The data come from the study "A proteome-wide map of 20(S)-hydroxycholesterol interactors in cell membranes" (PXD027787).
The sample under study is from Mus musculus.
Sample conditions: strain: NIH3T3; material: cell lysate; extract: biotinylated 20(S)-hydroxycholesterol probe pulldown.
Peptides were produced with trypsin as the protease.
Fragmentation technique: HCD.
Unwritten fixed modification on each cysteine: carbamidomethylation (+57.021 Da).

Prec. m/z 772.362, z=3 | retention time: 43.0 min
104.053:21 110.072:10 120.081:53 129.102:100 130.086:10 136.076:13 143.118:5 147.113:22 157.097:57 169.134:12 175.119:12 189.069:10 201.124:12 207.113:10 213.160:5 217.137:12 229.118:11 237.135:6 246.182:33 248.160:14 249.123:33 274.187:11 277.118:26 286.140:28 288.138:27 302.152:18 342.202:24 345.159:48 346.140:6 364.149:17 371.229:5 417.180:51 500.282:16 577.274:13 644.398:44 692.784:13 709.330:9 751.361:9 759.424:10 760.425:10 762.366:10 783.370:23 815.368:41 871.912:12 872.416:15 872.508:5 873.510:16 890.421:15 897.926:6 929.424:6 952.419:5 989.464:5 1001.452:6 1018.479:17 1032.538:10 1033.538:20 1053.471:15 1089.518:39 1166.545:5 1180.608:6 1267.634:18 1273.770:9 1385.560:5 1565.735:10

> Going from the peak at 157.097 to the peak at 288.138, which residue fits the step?
The gap amounts to 131.041; the matching residue is methionine (M) at residue mass 131.040.

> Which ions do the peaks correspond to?
104.053: imm M
110.072: imm H
129.102: a1
130.086: y1-NH3
136.076: imm Y
147.113: y1
157.097: b1
246.182: y2
286.140: GLD internal
288.138: b2
302.152: MGL internal
342.202: LDL internal
345.159: b3
417.180: MGLD internal
577.274: PDGGHL internal
709.330: y13 2+
751.361: y7-CH4SO
815.368: y7
871.912: y16 2+
872.416: y16 2+ 13C
929.424: y17 2+
952.419: y8
989.464: y9-CH4SO
1053.471: y9
1166.545: y10
1565.735: y15-CH4SO

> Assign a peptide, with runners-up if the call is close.
[Carbamyl]-IMGLDLPDGGHLTHGYM[Oxidation]SDVK [very likely, 90%]

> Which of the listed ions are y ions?
y1, y2, y7, y8, y9, y10, y13, y16 and y17.

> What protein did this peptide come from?
Serine hydroxymethyltransferase, mitochondrial (Shmt2, Q9CZN7), residues 161 to 181.

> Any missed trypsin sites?
Missed sites: 0.

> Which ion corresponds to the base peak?
m/z: 129.102 | Ion: a1 | Description: the first residue (I), charge 1+, minus CO